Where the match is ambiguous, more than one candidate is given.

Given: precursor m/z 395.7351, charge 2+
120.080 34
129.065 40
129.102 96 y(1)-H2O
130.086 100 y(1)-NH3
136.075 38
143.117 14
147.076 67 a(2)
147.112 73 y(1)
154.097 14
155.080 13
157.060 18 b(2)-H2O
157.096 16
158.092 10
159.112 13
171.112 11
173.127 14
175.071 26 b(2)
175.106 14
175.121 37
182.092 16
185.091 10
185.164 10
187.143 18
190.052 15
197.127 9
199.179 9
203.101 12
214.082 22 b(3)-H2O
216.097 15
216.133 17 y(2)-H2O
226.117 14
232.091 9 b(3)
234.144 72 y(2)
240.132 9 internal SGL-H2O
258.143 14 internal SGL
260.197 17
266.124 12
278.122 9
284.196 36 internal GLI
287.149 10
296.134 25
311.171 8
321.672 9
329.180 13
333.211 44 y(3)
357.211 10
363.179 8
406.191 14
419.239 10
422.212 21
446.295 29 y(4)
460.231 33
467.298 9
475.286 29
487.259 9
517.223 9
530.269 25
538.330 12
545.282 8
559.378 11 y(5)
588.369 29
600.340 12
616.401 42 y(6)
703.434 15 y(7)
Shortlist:
#1 SSGLIVSK - 99%
Monoisotopic mass: 789.4596 Da
Share of listed intensity explained: 49%
Bonds covered: 7 of 7
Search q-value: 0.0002
Taxon: Mus musculus

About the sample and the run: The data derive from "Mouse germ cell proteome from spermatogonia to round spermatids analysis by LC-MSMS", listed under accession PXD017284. The sample material stems from Mus musculus. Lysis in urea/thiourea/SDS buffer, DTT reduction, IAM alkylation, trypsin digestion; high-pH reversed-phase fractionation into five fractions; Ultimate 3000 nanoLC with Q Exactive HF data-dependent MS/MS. Sample conditions: material: male germ cells; fraction: fraction 3. Proteolysis was carried out with trypsin. Mass spectrometer: Q Exactive HF. Fragmentation method: HCD.